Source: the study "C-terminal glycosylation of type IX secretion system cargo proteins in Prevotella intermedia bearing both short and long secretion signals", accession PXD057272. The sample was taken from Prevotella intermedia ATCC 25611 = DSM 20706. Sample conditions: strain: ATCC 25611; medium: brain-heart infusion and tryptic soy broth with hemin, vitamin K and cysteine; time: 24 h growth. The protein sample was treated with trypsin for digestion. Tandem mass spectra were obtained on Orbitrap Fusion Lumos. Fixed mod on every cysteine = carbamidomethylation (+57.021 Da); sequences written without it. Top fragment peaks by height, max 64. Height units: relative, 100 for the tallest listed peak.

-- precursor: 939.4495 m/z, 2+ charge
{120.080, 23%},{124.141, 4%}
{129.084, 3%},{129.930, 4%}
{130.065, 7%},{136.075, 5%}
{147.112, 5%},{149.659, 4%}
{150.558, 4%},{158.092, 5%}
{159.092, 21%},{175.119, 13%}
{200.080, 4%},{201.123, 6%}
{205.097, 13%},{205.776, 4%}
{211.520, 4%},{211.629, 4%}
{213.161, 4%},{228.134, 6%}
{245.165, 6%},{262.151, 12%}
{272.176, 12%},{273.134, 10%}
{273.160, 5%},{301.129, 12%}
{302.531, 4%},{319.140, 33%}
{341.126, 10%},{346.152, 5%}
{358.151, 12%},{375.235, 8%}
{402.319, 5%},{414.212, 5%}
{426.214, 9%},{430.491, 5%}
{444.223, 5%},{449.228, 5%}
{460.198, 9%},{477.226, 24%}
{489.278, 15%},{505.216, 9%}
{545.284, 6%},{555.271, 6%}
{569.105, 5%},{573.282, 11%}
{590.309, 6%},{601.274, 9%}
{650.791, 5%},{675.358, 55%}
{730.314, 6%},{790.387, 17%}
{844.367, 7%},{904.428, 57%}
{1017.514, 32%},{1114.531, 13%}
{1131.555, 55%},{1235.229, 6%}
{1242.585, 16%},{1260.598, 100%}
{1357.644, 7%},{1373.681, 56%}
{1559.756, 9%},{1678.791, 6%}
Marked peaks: y1 175.12, y2 262.15, y3 375.24, y4 489.28, y5 675.36, y6 790.39, y7 904.43, y8 1017.51, y9 1131.56, y10 1260.60, y11 1373.68, y12 1559.76, b2 205.10, b3 319.14, b4 505.22, y1-NH3 158.09, y9-NH3 1114.53, y10-H2O 1242.59, b3-H2O 301.13, b5-NH3 601.27, b6-NH3 730.31, b7-NH3 844.37, a4 477.23, int(LS) 201.12, int(NL) 228.13, int(GNW) 358.15, int(NWL) 414.21, Imm-F 120.08, Imm-W 159.09
ID: FGNWLENLNDWNLSR
Posterior probability: 0.99
Also possible: -
Modified residues: none | Theoretical neutral mass: 1876.8856 Da | Precursor mass error: -0.6 ppm | Taxon: Prevotella intermedia | Precursor neutral mass: 1876.884 Da